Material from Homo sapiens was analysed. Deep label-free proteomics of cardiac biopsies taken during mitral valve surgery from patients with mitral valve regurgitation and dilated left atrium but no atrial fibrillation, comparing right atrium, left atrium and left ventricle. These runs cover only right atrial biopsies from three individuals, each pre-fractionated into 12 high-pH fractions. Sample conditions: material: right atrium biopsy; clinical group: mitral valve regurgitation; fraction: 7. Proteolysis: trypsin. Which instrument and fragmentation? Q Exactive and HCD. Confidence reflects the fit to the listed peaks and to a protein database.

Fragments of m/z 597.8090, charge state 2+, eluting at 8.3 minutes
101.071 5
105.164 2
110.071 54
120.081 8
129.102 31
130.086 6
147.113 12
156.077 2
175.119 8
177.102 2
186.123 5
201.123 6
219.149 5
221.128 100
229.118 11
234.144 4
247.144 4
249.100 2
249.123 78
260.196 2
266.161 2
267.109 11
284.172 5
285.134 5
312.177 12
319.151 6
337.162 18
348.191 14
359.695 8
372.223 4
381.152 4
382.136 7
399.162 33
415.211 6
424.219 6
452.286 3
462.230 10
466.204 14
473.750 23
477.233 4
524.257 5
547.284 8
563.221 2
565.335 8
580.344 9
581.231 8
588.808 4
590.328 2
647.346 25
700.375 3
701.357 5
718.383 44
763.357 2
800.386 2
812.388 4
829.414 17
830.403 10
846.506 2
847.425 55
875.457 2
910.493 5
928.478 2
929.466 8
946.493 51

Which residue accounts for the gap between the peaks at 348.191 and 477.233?
Gap 129.042: glutamate (E), residue mass 129.043.

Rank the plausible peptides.
#1 TFVEAGKNNSK: 99%

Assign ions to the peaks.
221.128 is a2, 249.123 is b2, 847.425 is b8, 946.493 is y9, 718.383 is y7, 129.102 is y1-H2O, 647.346 is y6, 473.750 is y9(2+), 829.414 is b8-H2O, 348.191 is b3, 147.113 is y1, 229.118 is int VE, 830.403 is b8-NH3, 462.230 is y4, 359.695 is y7(2+), 929.466 is y9-NH3, 547.284 is y10(2+), 120.081 is imm(F), 130.086 is y1-NH3, 424.219 is b8(2+), 201.123 is int VE-CO, 415.211 is b8-H2O(2+), 219.149 is int FV-CO, 701.357 is y7-NH3, 186.123 is int GK, 588.808 is precursor-H2O(2+), 477.233 is b4, 234.144 is y2, 247.144 is int FV, 700.375 is y7-H2O, 590.328 is y5, 928.478 is y9-H2O

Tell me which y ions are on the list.
y1, y2, y4, y5, y6, y7, y9 and y10.

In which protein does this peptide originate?
BRCA2 and CDKN1A-interacting protein (BCCIP, Q9P287), residues 225 to 235.

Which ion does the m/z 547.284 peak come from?
That's y10(2+) at m/z 547.284, in other words the last 10 residues (FVEAGKNNSK), charge 2+.